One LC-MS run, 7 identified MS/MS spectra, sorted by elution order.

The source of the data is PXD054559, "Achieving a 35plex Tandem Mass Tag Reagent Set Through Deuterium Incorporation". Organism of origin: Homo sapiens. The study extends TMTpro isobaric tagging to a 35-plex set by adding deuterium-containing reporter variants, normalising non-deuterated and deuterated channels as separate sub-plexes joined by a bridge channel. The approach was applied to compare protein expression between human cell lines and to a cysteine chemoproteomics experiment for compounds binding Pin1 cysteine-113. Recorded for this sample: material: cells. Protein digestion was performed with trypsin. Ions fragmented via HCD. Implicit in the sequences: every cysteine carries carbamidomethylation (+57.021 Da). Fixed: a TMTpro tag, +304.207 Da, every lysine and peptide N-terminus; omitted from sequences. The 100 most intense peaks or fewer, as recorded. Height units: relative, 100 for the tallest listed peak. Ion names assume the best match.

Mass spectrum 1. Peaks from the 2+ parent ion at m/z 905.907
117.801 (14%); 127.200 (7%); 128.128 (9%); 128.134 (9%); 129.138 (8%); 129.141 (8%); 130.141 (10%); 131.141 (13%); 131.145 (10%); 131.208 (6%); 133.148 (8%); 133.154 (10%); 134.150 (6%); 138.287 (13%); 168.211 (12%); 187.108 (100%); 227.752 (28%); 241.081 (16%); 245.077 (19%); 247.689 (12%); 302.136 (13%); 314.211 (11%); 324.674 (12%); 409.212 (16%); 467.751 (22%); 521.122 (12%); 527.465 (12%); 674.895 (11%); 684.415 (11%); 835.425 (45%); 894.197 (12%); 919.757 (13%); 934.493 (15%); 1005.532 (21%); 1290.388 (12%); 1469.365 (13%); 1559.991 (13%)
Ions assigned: 187.108 [y2], 302.136 [y3], 835.425 [b5], 934.493 [b6], 1005.532 [b7], 245.077 [internal DE], 128.128 [reporter], 128.134 [reporter], 129.138 [reporter], 129.141 [reporter], 130.141 [reporter], 131.141 [reporter], 131.145 [reporter], 133.148 [reporter], 133.154 [reporter], 134.150 [reporter]
Hits: {"NTNSNVAMDEEDPA": "90%"}
Source protein: DNA-directed RNA polymerase III subunit RPC9 (CRCP, O75575); Residues: 135-148

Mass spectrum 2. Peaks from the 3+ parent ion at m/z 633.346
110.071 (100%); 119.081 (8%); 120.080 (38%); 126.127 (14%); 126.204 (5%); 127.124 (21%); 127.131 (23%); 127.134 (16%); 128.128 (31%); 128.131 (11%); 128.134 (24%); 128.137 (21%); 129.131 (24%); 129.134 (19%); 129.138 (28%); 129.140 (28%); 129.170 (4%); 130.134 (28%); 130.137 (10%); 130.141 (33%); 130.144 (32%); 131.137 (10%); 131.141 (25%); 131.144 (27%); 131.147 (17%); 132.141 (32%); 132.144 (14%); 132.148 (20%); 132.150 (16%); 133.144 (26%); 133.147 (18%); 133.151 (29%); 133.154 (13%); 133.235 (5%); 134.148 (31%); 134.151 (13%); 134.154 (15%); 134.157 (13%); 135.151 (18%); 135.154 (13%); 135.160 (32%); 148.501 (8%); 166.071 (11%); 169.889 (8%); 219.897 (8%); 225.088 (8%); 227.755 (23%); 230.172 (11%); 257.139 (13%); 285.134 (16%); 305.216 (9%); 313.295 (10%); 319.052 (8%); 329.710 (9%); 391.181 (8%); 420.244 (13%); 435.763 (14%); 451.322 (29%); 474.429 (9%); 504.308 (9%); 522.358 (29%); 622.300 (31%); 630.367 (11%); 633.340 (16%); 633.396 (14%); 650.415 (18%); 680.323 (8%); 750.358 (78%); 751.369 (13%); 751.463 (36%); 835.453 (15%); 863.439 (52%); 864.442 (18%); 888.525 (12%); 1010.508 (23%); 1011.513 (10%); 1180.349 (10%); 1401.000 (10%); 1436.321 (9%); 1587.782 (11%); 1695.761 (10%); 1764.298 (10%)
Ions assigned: 451.322 [y1], 522.358 [y2], 650.415 [y3], 751.463 [y4], 888.525 [y5], 420.244 [b1], 622.300 [b3], 750.358 [b4], 863.439 [b5], 1010.508 [b6], 435.763 [y5-H2O^2], 680.323 [b9-NH3^2], 835.453 [a5], 257.139 [internal FH-CO], 285.134 [internal FH], 110.071 [immonium H], 120.080 [immonium F], 305.216 [cleaved tag], 126.127 [reporter], 127.124 [reporter], 127.131 [reporter], 127.134 [reporter], 128.128 [reporter], 128.131 [reporter], 128.134 [reporter], 128.137 [reporter], 129.131 [reporter], 129.134 [reporter], 129.138 [reporter], 129.140 [reporter], 130.134 [reporter], 130.137 [reporter], 130.141 [reporter], 130.144 [reporter], 131.137 [reporter], 131.141 [reporter], 131.144 [reporter], 131.147 [reporter], 132.141 [reporter], 132.144 [reporter], 132.148 [reporter], 132.150 [reporter], 133.144 [reporter], 133.147 [reporter], 133.151 [reporter], 133.154 [reporter], 134.148 [reporter], 134.151 [reporter], 134.154 [reporter], 134.157 [reporter], 135.151 [reporter], 135.154 [reporter], 135.160 [reporter], 864.442 [b5 iso1], 1011.513 [b6 iso1]
Hits: {"DSDQIFHTQAK": "99%"}
Source protein: Probable ATP-dependent RNA helicase DHX34 (DHX34, Q14147); Residues: 824-834

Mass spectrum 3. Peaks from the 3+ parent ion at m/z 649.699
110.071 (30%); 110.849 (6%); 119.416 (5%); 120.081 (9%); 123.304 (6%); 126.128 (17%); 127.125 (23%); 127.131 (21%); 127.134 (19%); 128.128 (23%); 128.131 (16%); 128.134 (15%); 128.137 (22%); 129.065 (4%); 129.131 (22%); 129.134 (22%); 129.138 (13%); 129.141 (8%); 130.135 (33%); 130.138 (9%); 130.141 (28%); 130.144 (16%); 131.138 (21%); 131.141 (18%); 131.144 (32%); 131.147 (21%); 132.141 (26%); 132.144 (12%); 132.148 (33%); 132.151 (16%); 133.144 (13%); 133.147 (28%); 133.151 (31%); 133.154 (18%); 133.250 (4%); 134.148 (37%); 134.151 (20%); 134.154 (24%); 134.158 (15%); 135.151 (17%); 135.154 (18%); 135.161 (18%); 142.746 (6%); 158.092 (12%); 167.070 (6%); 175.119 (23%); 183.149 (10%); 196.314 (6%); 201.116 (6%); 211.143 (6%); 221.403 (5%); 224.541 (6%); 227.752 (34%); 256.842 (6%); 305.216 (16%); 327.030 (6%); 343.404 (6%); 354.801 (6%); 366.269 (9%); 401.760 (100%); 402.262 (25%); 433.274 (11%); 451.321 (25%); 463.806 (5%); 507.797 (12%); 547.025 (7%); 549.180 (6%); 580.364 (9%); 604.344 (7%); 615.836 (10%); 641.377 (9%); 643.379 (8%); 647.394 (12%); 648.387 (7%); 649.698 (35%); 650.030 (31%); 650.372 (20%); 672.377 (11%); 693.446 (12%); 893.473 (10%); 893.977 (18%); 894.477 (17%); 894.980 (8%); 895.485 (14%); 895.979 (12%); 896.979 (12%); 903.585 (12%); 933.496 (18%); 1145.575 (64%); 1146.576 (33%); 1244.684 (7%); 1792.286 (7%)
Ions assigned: 175.119 [y1], 604.344 [y6], 933.496 [y9], 1145.575 [y11], 401.760 [b4^2], 507.797 [b6^2], 615.836 [b8^2], 672.377 [b9^2], 158.092 [y1-NH3], 649.698 [precursor^3], 305.216 [cleaved tag], 126.128 [reporter], 127.125 [reporter], 127.131 [reporter], 127.134 [reporter], 128.128 [reporter], 128.131 [reporter], 128.134 [reporter], 128.137 [reporter], 129.131 [reporter], 129.134 [reporter], 129.138 [reporter], 129.141 [reporter], 130.135 [reporter], 130.138 [reporter], 130.141 [reporter], 130.144 [reporter], 131.138 [reporter], 131.141 [reporter], 131.144 [reporter], 131.147 [reporter], 132.141 [reporter], 132.144 [reporter], 132.148 [reporter], 132.151 [reporter], 133.144 [reporter], 133.147 [reporter], 133.151 [reporter], 133.154 [reporter], 134.148 [reporter], 134.151 [reporter], 134.154 [reporter], 134.158 [reporter], 135.151 [reporter], 135.154 [reporter], 135.161 [reporter], 402.262 [b4^2 iso1], 650.030 [precursor^3 iso1], 1146.576 [y11 iso1]
Hits: {"LRLDPDSEIATTGVR": "90%"}
Source protein: E3 SUMO-protein ligase PIAS4 (PIAS4, Q8N2W9); Residues: 307-321

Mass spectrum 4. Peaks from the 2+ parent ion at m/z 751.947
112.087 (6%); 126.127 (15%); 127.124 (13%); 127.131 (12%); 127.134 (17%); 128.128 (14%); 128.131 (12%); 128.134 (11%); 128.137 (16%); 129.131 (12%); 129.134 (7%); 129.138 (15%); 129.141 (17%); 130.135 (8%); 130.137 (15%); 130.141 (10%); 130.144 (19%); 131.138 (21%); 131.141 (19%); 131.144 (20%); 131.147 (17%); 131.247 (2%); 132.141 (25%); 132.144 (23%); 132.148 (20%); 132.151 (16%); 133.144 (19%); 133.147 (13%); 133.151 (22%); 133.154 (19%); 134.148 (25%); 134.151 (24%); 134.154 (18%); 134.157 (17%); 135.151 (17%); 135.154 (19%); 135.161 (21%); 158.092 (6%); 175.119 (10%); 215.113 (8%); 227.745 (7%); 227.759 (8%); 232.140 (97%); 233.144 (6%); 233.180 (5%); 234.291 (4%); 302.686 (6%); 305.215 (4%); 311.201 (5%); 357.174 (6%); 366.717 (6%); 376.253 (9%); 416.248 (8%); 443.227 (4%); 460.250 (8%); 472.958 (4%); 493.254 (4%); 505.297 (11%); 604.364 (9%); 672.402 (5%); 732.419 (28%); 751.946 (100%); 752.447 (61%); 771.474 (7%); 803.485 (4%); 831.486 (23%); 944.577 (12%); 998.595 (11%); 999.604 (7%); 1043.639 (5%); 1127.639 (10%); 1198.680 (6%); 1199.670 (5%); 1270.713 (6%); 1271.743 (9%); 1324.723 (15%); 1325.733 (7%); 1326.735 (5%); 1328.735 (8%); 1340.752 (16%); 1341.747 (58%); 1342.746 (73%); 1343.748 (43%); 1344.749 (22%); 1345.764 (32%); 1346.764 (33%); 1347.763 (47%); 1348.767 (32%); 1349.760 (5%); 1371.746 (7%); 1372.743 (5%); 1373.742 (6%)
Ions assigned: 175.119 [y1], 232.140 [y2], 460.250 [y4], 672.402 [y6], 771.474 [y7], 998.595 [y9], 1127.639 [y10], 376.253 [b1], 505.297 [b2], 604.364 [b3], 732.419 [b4], 831.486 [b5], 944.577 [b6], 1043.639 [b7], 1271.743 [b9], 158.092 [y1-NH3], 215.113 [y2-NH3], 443.227 [y4-NH3], 751.946 [precursor^2], 357.174 [internal EVQ], 112.087 [immonium R-NH3], 305.215 [cleaved tag], 126.127 [reporter], 127.124 [reporter], 127.131 [reporter], 127.134 [reporter], 128.128 [reporter], 128.131 [reporter], 128.134 [reporter], 128.137 [reporter], 129.131 [reporter], 129.134 [reporter], 129.138 [reporter], 129.141 [reporter], 130.135 [reporter], 130.137 [reporter], 130.141 [reporter], 130.144 [reporter], 131.138 [reporter], 131.141 [reporter], 131.144 [reporter], 131.147 [reporter], 132.141 [reporter], 132.144 [reporter], 132.148 [reporter], 132.151 [reporter], 133.144 [reporter], 133.147 [reporter], 133.151 [reporter], 133.154 [reporter], 134.148 [reporter], 134.151 [reporter], 134.154 [reporter], 134.157 [reporter], 135.151 [reporter], 135.154 [reporter], 135.161 [reporter], 233.144 [y2 iso1], 752.447 [precursor^2 iso1], 999.604 [y9 iso1]
Hits: {"AEVQVLVLDGR": "99%"}
Source protein: Large ribosomal subunit protein uL13 (RPL13A, P40429); Residues: 2-12

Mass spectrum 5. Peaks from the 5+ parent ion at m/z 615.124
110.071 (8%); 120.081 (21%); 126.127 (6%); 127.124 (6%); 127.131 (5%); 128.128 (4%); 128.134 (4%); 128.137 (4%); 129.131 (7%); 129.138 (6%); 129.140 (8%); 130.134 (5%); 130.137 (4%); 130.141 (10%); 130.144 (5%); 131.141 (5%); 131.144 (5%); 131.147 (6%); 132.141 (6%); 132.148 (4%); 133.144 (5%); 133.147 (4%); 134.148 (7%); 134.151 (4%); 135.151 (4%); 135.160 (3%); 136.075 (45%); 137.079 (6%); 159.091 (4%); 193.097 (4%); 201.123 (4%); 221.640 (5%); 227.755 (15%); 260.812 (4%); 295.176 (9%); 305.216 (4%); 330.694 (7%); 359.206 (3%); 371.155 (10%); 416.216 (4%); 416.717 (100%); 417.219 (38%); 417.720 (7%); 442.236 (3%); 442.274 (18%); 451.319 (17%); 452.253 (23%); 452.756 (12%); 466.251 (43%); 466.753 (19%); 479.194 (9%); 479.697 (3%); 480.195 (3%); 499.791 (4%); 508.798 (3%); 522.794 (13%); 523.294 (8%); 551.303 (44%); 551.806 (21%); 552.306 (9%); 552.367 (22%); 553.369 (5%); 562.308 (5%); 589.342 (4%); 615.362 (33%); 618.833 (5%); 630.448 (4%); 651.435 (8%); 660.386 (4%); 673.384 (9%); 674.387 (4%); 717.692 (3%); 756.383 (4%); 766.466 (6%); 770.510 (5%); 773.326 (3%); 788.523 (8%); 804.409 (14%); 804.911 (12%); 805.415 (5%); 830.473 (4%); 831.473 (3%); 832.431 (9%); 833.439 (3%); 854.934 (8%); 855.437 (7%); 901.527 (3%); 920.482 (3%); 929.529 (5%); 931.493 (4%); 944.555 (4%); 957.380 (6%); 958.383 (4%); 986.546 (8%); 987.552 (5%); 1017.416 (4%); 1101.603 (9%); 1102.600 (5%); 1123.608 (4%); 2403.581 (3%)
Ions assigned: 451.319 [y1], 552.367 [y2], 651.435 [y3], 766.466 [y4], 929.529 [y5], 986.546 [y6], 1123.608 [y7], 562.308 [y7^2], 442.236 [y9^3], 804.409 [y11^2], 854.934 [y12^2], 442.274 [b1], 221.640 [b1^2], 589.342 [b2], 295.176 [b2^2], 660.386 [b3], 330.694 [b3^2], 359.206 [b4^2], 832.431 [b5], 416.717 [b5^2], 931.493 [b6], 466.251 [b6^2], 522.794 [b7^2], 1101.603 [b8], 551.303 [b8^2], 201.123 [internal VT], 110.071 [immonium H], 120.081 [immonium F], 136.075 [immonium Y], 159.091 [immonium W], 305.216 [cleaved tag], 126.127 [reporter], 127.124 [reporter], 127.131 [reporter], 128.128 [reporter], 128.134 [reporter], 128.137 [reporter], 129.131 [reporter], 129.138 [reporter], 129.140 [reporter], 130.134 [reporter], 130.137 [reporter], 130.141 [reporter], 130.144 [reporter], 131.141 [reporter], 131.144 [reporter], 131.147 [reporter], 132.141 [reporter], 132.148 [reporter], 133.144 [reporter], 133.147 [reporter], 134.148 [reporter], 134.151 [reporter], 135.151 [reporter], 135.160 [reporter], 137.079 [immonium Y iso1], 417.219 [b5^2 iso1], 417.720 [b5^2 iso2], 466.753 [b6^2 iso1], 523.294 [b7^2 iso1], 551.806 [b8^2 iso1], 552.306 [b8^2 iso2], 553.369 [y2 iso1], 804.911 [y11^2 iso1], 805.415 [y11^2 iso2], 833.439 [b5 iso1], 855.437 [y12^2 iso1], 987.552 [y6 iso1], 1102.600 [b8 iso1]
Hits: {"HFAGDVLGYVTPWNSHGYDVTK": "99%"}
Source protein: Chitinase domain-containing protein 1 (CHID1, Q9BWS9); Residues: 76-97

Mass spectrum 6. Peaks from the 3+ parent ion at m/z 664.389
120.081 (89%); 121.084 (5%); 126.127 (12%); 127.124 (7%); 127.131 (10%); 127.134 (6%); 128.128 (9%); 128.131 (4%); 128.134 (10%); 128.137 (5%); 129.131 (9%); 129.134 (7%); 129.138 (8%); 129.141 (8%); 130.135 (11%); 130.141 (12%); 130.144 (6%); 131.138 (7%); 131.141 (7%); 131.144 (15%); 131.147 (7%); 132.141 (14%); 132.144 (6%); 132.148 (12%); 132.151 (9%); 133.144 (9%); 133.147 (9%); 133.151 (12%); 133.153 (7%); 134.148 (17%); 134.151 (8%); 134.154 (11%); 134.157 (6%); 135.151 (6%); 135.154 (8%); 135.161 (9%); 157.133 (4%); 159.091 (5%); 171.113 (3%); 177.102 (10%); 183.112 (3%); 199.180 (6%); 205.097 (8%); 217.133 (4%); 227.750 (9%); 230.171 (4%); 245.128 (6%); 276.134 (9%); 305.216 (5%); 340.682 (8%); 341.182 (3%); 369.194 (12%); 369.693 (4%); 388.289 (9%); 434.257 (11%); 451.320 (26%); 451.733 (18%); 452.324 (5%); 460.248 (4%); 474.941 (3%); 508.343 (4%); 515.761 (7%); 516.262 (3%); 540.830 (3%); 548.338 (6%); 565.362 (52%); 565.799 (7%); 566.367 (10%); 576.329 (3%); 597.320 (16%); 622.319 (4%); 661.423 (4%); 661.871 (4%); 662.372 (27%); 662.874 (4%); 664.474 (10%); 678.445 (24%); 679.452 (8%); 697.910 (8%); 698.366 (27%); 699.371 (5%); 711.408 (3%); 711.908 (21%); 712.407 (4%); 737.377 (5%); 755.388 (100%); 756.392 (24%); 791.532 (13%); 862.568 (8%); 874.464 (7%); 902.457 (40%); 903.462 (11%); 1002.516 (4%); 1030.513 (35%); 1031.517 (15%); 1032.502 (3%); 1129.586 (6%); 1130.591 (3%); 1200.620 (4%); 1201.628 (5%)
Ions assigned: 451.320 [y1], 565.362 [y2], 678.445 [y3], 791.532 [y4], 862.568 [y5], 434.257 [b1], 597.320 [b2], 698.366 [b3], 755.388 [b4], 902.457 [b5], 1030.513 [b6], 1129.586 [b7], 1200.620 [b8], 548.338 [y2-NH3], 661.423 [y3-NH3], 737.377 [b4-H2O], 874.464 [a5], 1002.516 [a6], 171.113 [internal VA], 177.102 [internal GF-CO], 205.097 [internal GF], 276.134 [internal FQ], 120.081 [immonium F], 305.216 [cleaved tag], 126.127 [reporter], 127.124 [reporter], 127.131 [reporter], 127.134 [reporter], 128.128 [reporter], 128.131 [reporter], 128.134 [reporter], 128.137 [reporter], 129.131 [reporter], 129.134 [reporter], 129.138 [reporter], 129.141 [reporter], 130.135 [reporter], 130.141 [reporter], 130.144 [reporter], 131.138 [reporter], 131.141 [reporter], 131.144 [reporter], 131.147 [reporter], 132.141 [reporter], 132.144 [reporter], 132.148 [reporter], 132.151 [reporter], 133.144 [reporter], 133.147 [reporter], 133.151 [reporter], 133.153 [reporter], 134.148 [reporter], 134.151 [reporter], 134.154 [reporter], 134.157 [reporter], 135.151 [reporter], 135.154 [reporter], 135.161 [reporter], 121.084 [immonium F iso1], 452.324 [y1 iso1], 566.367 [y2 iso1], 679.452 [y3 iso1], 699.371 [b3 iso1], 756.392 [b4 iso1], 903.462 [b5 iso1], 1031.517 [b6 iso1], 1130.591 [b7 iso1], 1201.628 [b8 iso1]
Hits: {"EYTGFQVALLNK": "99%"}
Source protein: Integrator complex subunit 6 (INTS6, Q9UL03); Residues: 523-534

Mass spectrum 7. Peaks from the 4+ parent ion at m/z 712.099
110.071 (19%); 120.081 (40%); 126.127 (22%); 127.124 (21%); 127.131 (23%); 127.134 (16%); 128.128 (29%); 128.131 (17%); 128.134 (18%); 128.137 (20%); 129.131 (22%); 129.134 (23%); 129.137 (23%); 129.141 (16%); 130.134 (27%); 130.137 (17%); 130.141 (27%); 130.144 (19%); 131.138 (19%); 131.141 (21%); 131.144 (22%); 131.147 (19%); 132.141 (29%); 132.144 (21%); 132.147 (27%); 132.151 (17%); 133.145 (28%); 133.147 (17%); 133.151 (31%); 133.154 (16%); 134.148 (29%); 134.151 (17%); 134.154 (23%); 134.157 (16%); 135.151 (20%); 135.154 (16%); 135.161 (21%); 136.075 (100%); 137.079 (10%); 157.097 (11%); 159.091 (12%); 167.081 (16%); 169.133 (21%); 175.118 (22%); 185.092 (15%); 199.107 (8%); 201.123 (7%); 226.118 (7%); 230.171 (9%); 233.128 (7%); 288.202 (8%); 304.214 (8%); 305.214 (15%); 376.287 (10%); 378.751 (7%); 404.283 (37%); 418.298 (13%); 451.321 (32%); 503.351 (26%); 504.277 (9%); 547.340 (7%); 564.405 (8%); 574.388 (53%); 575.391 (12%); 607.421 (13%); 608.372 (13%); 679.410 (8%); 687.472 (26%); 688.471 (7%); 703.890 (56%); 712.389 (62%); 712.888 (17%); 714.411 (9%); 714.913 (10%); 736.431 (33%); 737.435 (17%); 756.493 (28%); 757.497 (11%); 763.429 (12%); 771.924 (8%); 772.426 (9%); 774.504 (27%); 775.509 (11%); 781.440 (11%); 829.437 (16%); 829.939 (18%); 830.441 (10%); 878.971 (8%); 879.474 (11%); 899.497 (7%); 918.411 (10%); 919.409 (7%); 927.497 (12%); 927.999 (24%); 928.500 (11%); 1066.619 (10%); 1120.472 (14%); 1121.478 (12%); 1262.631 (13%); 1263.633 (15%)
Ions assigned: 175.118 [y1], 918.411 [y6], 1120.472 [y8], 404.283 [b1], 608.372 [b3], 679.410 [b4], 736.431 [b5], 899.497 [b6], 376.287 [a1], 110.071 [immonium H], 120.081 [immonium F], 136.075 [immonium Y], 159.091 [immonium W], 305.214 [cleaved tag], 126.127 [reporter], 127.124 [reporter], 127.131 [reporter], 127.134 [reporter], 128.128 [reporter], 128.131 [reporter], 128.134 [reporter], 128.137 [reporter], 129.131 [reporter], 129.134 [reporter], 129.137 [reporter], 129.141 [reporter], 130.134 [reporter], 130.137 [reporter], 130.141 [reporter], 130.144 [reporter], 131.138 [reporter], 131.141 [reporter], 131.144 [reporter], 131.147 [reporter], 132.141 [reporter], 132.144 [reporter], 132.147 [reporter], 132.151 [reporter], 133.145 [reporter], 133.147 [reporter], 133.151 [reporter], 133.154 [reporter], 134.148 [reporter], 134.151 [reporter], 134.154 [reporter], 134.157 [reporter], 135.151 [reporter], 135.154 [reporter], 135.161 [reporter], 137.079 [immonium Y iso1], 737.435 [b5 iso1], 919.409 [y6 iso1], 1121.478 [y8 iso1]
Hits: {"VFGAGYPSLPTMTVSDWYEQHR": "90%"}
Source protein: Immunoglobulin-binding protein 1 (IGBP1, P78318); Residues: 254-275